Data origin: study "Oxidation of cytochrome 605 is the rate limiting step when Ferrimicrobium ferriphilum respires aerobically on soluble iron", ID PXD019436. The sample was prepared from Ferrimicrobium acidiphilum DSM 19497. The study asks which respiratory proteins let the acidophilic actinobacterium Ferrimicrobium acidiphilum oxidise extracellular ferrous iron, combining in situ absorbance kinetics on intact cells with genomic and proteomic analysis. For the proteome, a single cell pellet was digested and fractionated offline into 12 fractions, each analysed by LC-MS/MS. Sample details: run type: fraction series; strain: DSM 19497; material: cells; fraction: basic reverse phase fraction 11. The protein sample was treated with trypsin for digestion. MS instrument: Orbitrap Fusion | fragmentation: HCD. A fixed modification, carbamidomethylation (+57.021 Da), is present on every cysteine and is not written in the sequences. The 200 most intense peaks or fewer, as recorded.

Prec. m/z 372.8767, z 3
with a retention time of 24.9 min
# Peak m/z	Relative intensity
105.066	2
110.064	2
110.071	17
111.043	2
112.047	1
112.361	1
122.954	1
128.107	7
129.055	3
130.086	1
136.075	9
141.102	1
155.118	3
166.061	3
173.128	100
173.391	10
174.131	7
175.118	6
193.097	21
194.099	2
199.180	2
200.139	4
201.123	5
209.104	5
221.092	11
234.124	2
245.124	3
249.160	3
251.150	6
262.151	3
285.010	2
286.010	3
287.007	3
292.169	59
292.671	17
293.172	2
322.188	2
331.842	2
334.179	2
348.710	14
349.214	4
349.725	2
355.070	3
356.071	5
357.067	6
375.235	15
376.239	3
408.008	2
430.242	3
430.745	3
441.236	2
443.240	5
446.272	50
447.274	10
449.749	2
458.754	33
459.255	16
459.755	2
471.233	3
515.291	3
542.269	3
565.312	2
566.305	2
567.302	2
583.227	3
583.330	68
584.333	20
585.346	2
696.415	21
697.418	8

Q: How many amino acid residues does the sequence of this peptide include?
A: Number of residues: 10.

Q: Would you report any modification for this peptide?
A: No, nothing to report.

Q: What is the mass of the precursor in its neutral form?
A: 1115.608 Da [(m/z − 1.00728) × 3].

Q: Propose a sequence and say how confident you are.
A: SIGYIHALSR, 0.99

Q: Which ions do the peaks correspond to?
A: 175.118: y(1); 262.151: y(2); 375.235: y(3); 446.272: y(4); 583.330: y(5); 292.169: y(5) 2+; 696.415: y(6); 348.710: y(6) 2+; 430.242: y(7) 2+; 458.754: y(8) 2+; 515.291: y(9) 2+; 201.123: b(2); 245.124: y(2)-NH3; 566.305: y(5)-NH3; 449.749: y(8)-H2O 2+; 173.128: a(2); 193.097: int GY-CO; 209.104: int HA; 221.092: int GY; 251.150: int IH; 322.188: int IHA; 471.233: int GYIH; 110.071: immonium H; 136.075: immonium Y; 174.131: a(2) isotope; 194.099: int GY-CO isotope; 292.671: y(5) 2+ isotope; 293.172: y(5) 2+ 2nd isotope; 349.214: y(6) 2+ isotope; 376.239: y(3) isotope; 430.745: y(7) 2+ isotope; 447.274: y(4) isotope; 459.255: y(8) 2+ isotope; 459.755: y(8) 2+ 2nd isotope; 584.333: y(5) isotope; 697.418: y(6) isotope